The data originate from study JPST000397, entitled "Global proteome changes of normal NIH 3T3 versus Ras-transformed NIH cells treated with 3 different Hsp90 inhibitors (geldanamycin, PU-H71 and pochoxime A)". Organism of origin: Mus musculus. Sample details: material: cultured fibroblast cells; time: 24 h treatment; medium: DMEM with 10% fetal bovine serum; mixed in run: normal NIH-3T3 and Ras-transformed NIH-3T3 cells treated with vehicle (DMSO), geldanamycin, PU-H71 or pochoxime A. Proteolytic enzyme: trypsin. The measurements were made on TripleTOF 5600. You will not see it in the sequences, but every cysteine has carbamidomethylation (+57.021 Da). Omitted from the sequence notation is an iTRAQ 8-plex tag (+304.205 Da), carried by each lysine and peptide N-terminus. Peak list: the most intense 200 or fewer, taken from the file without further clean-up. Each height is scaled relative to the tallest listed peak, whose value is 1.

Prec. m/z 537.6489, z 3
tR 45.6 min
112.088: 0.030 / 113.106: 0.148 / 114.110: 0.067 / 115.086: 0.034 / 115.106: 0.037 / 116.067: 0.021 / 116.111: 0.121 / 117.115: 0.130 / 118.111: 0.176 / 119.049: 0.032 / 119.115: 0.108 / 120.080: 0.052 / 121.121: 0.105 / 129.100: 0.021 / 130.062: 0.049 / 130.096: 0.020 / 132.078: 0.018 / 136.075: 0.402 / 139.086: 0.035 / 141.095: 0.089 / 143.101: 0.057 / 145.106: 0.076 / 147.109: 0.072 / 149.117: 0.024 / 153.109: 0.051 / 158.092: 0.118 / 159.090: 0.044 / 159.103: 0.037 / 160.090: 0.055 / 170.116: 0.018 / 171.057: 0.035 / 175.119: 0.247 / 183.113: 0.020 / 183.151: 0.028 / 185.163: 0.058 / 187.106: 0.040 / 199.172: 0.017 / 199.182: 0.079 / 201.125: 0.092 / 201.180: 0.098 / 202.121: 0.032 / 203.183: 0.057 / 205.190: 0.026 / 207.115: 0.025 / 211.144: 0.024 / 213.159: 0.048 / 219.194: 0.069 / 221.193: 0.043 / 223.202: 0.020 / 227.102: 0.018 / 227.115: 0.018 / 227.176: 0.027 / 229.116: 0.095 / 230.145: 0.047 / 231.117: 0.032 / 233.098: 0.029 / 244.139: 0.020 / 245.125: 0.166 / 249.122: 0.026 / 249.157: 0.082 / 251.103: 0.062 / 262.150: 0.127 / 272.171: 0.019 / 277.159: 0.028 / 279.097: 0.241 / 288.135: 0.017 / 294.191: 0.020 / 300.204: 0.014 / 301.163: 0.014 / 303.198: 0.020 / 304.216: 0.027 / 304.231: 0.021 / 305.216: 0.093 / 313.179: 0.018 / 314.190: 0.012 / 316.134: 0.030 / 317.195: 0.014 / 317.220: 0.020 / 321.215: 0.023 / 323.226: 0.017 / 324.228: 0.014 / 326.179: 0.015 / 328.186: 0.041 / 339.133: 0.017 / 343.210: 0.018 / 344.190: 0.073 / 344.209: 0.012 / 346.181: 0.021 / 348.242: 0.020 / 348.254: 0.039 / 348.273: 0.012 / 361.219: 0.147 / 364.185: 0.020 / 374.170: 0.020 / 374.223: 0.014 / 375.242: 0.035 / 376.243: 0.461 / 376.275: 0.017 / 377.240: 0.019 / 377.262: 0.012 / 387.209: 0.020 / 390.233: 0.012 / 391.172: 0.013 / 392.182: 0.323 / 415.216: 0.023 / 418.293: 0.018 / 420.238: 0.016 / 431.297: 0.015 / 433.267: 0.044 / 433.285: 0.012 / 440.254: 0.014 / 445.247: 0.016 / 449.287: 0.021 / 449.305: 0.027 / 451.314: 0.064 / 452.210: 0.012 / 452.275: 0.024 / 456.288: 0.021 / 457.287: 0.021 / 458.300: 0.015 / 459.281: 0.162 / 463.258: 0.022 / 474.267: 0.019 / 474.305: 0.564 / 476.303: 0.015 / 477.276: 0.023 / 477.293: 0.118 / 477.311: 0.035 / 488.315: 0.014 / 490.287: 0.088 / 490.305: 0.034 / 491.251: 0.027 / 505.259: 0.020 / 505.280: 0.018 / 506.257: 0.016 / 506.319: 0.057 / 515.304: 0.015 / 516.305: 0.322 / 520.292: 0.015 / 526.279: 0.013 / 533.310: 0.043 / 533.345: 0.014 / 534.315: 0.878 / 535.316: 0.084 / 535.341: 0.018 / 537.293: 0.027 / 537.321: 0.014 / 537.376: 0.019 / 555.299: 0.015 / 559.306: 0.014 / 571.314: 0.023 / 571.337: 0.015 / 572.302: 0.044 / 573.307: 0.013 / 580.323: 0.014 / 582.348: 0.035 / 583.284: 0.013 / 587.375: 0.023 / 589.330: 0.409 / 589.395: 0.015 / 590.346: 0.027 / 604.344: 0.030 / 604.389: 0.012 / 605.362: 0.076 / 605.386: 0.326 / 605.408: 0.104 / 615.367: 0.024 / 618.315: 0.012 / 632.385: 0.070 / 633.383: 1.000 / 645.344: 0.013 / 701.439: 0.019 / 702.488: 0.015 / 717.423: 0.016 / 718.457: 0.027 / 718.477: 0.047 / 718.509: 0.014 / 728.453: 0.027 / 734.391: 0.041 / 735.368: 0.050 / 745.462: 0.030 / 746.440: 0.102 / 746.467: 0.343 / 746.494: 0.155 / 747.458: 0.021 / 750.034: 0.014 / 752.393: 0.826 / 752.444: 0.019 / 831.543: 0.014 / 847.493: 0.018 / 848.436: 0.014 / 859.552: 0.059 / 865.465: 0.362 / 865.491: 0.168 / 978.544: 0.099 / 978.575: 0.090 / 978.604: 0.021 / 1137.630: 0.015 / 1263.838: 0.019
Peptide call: ATGVLLYDLVSR (99%)
Mods: only the fixed ones
Elemental formula: C66[13C]7H123N18[15N]O21
Calculated monoisotopic mass: 1609.9346 Da
Precursor mass error: -6.0 ppm
Bond coverage: 11 of 11
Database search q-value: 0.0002
Labelled peaks: 175.119 [y1] | 262.150 [y2] | 361.219 [y3] | 474.305 [y4] | 589.330 [y5] | 752.393 [y6] | 865.465 [y7] | 978.575 [y8] | 376.243 [b1] | 477.293 [b2] | 534.315 [b3] | 633.383 [b4] | 746.467 [b5] | 859.552 [b6] | 1137.630 [b8] | 158.092 [y1-NH3] | 244.139 [y2-H2O] | 245.125 [y2-NH3] | 343.210 [y3-H2O] | 344.190 [y3-NH3] | 456.288 [y4-H2O] | 571.314 [y5-H2O] | 572.302 [y5-NH3] | 734.391 [y6-H2O] | 735.368 [y6-NH3] | 848.436 [y7-NH3] | 559.306 [y10-NH3^2] | 459.281 [b2-H2O] | 516.305 [b3-H2O] | 615.367 [b4-H2O] | 728.453 [b5-H2O] | 348.254 [a1] | 449.305 [a2] | 506.319 [a3] | 605.386 [a4] | 718.477 [a5] | 185.163 [internal VL-CO] | 187.106 [internal VS] | 199.182 [internal LL-CO] | 201.125 [internal DL-CO] | 213.159 [internal VL] | 227.176 [internal LL] | 229.116 [internal DL] | 251.103 [internal YD-CO] | 279.097 [internal YD] | 328.186 [internal DLV] | 392.182 [internal LYD] | 415.216 [internal DLVS] | 491.251 [internal YDLV] | 112.088 [immonium R-NH3] | 136.075 [immonium Y] | 113.106 [tag reporter] | 114.110 [tag reporter] | 115.106 [tag reporter] | 116.111 [tag reporter] | 117.115 [tag reporter] | 118.111 [tag reporter] | 119.115 [tag reporter] | 121.121 [tag reporter] | 535.316 [b3 M+1] | 573.307 [y5-NH3 M+1]